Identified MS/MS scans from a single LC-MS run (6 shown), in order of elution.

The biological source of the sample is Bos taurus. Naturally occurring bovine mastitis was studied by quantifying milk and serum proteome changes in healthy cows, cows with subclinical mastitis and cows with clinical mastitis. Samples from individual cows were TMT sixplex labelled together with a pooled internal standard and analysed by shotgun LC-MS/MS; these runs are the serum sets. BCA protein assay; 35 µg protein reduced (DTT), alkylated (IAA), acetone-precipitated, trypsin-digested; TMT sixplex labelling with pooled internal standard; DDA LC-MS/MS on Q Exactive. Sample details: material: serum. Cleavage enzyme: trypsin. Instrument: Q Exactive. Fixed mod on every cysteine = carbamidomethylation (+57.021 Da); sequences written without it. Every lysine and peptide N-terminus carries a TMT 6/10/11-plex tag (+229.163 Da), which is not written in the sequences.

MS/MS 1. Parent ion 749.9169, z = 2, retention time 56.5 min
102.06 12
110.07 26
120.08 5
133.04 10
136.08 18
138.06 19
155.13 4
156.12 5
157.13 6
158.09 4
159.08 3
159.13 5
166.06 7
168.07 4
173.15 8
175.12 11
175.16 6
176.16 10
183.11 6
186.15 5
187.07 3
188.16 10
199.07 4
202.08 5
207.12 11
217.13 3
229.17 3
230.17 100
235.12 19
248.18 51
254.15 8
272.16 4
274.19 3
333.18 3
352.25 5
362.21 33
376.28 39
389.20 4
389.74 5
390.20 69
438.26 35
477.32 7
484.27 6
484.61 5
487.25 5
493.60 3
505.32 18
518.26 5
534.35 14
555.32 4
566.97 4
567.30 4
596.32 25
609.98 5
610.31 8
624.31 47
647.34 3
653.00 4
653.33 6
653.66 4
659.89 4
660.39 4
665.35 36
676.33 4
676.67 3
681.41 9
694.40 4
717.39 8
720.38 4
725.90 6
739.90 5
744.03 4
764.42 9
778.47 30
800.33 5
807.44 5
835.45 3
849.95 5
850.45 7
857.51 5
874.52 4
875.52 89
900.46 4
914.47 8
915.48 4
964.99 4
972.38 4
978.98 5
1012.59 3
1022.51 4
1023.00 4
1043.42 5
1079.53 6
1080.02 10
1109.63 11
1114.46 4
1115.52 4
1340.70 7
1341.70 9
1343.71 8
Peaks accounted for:
376.28 y1
477.32 y2
534.35 y3
681.41 y4
778.47 y5
389.74 y5^2
875.52 y6
438.26 y6^2
1109.63 y8
555.32 y8^2
390.20 b1
487.25 b2
624.31 b3
1022.51 b7
857.51 y6-H2O
362.21 a1
596.32 a3
159.08 internal-GT
207.12 internal-PH-CO
235.12 internal-PH
110.07 Imm-H
120.08 Imm-F
133.04 Imm-C(cam)
230.17 intact tag
Rank 1: CPHPPFGTK
Confidence in the match: 99%
Not ruled out: none in contention
Modifications: only the fixed ones | Chemical formula: C63[13C]8H109N15[15N]2O16S | Calculated mass: 1497.8168 Da | Mass error: +1.6 ppm

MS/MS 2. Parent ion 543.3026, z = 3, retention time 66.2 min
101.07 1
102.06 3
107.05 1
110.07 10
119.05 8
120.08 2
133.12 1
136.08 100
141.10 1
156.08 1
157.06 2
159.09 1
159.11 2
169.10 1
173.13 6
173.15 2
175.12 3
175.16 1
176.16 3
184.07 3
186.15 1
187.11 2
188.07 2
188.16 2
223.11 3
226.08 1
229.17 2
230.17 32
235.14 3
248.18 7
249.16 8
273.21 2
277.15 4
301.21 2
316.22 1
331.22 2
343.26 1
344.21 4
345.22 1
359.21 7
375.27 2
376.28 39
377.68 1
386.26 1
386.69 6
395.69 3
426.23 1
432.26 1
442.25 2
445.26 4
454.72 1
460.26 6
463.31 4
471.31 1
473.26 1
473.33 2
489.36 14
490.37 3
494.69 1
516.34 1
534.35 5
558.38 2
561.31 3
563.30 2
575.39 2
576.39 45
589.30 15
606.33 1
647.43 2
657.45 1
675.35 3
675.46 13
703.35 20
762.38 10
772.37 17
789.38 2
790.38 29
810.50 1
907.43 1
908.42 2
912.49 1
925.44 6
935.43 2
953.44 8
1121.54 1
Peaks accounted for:
376.28 y1
489.36 y2
576.39 y3
675.46 y4
359.21 b1
460.26 b2
589.30 b3
703.35 b4
790.38 b5
953.44 b6
558.38 y3-H2O
657.45 y4-H2O
442.25 b2-H2O
772.37 b5-H2O
935.43 b6-H2O
1121.54 b8-H2O
331.22 a1
432.26 a2
561.31 a3
675.35 a4
762.38 a5
925.44 a6
159.11 internal-VS-CO
169.10 internal-VS-H2O
187.11 internal-VS
102.06 Imm-E
136.08 Imm-Y
230.17 intact tag
Rank 1: ETENSYVSLK
Confidence in the match: 99%
Not ruled out: none in contention
Modifications: only the fixed ones | Chemical formula: C66[13C]8H120N14[15N]2O24 | Calculated mass: 1626.8870 Da | Mass error: -0.7 ppm

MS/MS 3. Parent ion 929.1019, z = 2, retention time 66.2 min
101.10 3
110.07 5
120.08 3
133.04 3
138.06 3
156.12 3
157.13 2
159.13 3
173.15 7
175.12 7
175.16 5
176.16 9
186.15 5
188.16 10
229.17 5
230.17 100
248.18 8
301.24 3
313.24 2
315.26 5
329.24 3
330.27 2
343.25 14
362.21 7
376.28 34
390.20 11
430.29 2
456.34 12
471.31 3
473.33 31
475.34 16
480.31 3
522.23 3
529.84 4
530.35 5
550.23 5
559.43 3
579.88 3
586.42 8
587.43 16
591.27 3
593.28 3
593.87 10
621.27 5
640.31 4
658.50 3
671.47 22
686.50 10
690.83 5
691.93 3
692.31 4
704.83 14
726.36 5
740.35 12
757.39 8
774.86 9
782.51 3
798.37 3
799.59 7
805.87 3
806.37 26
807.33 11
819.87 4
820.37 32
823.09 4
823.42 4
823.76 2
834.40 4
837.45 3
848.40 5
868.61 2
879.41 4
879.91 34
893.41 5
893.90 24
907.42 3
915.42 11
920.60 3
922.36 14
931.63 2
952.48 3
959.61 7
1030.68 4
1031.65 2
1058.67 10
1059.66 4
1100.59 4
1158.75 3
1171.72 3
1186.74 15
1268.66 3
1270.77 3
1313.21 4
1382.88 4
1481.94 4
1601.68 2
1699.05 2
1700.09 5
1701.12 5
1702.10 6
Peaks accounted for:
376.28 y1
475.34 y2
671.47 y4
1171.72 y8
1270.77 y9
587.43 b1
686.50 b2
799.59 b3
959.61 b4
1058.67 b5
529.84 b5^2
1186.74 b6
593.87 b6^2
691.93 b8^2
1481.94 b9
782.51 y5-NH3
559.43 a1
658.50 a2
1030.68 a5
920.60 parent-NH3^2
133.04 Imm-C(cam)
230.17 intact tag
Rank 1: KVICVQPVVK
Confidence in the match: 99%
Not ruled out: none in contention
Modifications: only the fixed ones | Chemical formula: C77[13C]12H156N17[15N]3O19S | Calculated mass: 1856.1890 Da | Mass error: +0.1 ppm

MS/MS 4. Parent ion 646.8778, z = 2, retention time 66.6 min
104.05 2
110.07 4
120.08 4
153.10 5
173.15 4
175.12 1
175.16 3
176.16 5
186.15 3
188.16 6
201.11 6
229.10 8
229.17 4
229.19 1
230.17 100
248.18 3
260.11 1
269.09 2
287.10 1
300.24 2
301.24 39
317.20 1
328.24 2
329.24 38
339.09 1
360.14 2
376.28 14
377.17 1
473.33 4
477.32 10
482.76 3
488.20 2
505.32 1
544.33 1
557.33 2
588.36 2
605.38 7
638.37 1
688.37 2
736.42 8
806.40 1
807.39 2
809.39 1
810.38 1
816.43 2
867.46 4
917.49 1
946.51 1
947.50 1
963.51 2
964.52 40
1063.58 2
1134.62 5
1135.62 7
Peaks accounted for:
376.28 y1
477.32 y2
605.38 y3
736.42 y4
867.46 y5
964.52 y6
482.76 y6^2
329.24 b1
557.33 b3
688.37 b4
816.43 b5
588.36 y3-NH3
946.51 y6-H2O
301.24 a1
201.11 internal-PM-CO
229.10 internal-PM
260.11 internal-MQ
360.14 internal-PMM
488.20 internal-PMMQ
104.05 Imm-M
230.17 intact tag
Rank 1: VPMMQTK
Confidence in the match: 99%
Not ruled out: none in contention
Modifications: only the fixed ones | Chemical formula: C51[13C]8H103N11[15N]2O14S2 | Calculated mass: 1291.7398 Da | Mass error: +1.0 ppm

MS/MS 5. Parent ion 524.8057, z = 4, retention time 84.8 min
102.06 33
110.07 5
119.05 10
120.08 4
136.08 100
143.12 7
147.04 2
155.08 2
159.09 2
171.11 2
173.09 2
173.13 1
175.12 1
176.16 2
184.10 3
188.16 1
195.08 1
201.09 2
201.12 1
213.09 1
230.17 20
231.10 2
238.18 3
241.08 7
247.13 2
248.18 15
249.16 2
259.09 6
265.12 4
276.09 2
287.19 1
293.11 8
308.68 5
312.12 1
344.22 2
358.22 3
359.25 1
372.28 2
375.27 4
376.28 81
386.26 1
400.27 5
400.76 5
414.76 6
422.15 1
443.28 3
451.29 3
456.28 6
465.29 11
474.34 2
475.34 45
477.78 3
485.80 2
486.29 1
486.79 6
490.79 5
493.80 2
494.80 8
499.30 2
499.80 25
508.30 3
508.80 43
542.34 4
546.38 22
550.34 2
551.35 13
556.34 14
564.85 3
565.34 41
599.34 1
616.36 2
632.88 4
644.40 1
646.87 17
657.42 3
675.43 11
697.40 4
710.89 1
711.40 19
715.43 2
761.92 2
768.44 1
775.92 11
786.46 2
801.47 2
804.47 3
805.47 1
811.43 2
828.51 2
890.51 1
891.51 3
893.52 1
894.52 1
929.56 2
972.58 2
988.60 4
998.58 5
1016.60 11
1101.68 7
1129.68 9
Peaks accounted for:
376.28 y1
475.34 y2
238.18 y2^2
546.38 y3
675.43 y4
804.47 y5
616.36 b3
308.68 b3^2
715.43 b4
358.22 b4^2
828.51 b5
414.76 b5^2
929.56 b6
465.29 b6^2
1016.60 b7
508.80 b7^2
1129.68 b8
565.34 b8^2
646.87 b9^2
711.40 b10^2
775.92 b11^2
811.43 b12^2
359.25 y1-NH3
657.42 y4-H2O
786.46 y5-H2O
599.34 b3-NH3
456.28 b6-H2O^2
998.58 b7-H2O
499.80 b7-H2O^2
556.34 b8-H2O^2
988.60 a7
1101.68 a8
143.12 internal-AV-CO
171.11 internal-AV
173.09 internal-EA-CO
173.13 internal-SL-CO
201.09 internal-EA
201.12 internal-SL
213.09 internal-TE-H2O
231.10 internal-TE
241.08 internal-EE-H2O
259.09 internal-EE
265.12 internal-YE-CO
293.11 internal-YE
422.15 internal-YEE
102.06 Imm-E
136.08 Imm-Y
230.17 intact tag
Rank 1: RTEVLTSLYEEAVK
Confidence in the match: 99%
Not ruled out: none in contention
Modifications: only the fixed ones | Chemical formula: C88[13C]8H160N20[15N]2O29 | Calculated mass: 2095.1931 Da | Mass error: +0.3 ppm

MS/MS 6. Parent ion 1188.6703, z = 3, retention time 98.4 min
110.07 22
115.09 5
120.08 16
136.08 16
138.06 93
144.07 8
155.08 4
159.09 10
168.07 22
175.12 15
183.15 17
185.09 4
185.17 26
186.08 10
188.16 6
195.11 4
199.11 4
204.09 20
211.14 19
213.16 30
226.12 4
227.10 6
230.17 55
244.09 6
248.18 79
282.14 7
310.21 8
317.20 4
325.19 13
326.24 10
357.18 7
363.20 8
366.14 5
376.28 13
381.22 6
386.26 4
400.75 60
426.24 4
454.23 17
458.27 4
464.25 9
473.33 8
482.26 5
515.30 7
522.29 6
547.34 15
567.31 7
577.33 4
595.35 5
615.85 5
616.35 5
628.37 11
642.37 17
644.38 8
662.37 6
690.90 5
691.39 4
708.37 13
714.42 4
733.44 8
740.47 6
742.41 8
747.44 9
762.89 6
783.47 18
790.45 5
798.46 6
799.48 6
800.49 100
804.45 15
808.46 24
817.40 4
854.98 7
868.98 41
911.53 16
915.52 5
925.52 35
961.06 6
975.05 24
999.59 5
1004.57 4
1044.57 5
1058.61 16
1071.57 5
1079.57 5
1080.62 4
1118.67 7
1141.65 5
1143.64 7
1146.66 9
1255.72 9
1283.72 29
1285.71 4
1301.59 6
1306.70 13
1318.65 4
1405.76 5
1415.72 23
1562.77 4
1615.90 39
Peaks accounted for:
175.12 y1
800.49 y5
400.75 y5^2
915.52 y6
458.27 y6^2
1044.57 y7
1143.64 y8
1306.70 y9
1405.76 y10
1615.90 y12
808.46 y12^2
999.59 b7
1146.66 b8
1283.72 b9
642.37 b9^2
690.90 b10^2
747.44 b11^2
804.45 b12^2
868.98 b13^2
925.52 b14^2
975.05 b15^2
783.47 y5-NH3
1118.67 a8
1255.72 a9
310.21 internal-LVP
325.19 internal-PLN
326.24 internal-VLL
357.18 internal-LNE
454.23 internal-PLNE
567.31 internal-PLNEL
110.07 Imm-H
120.08 Imm-F
136.08 Imm-Y
230.17 intact tag
Rank 1: IVLLDESFHPLNELVPLVYVEDPKGNR
Confidence in the match: 99%
Not ruled out: none in contention
Modifications: only the fixed ones | Chemical formula: C159[13C]8H265N37[15N]2O46 | Calculated mass: 3562.9805 Da | Mass error: +2.4 ppm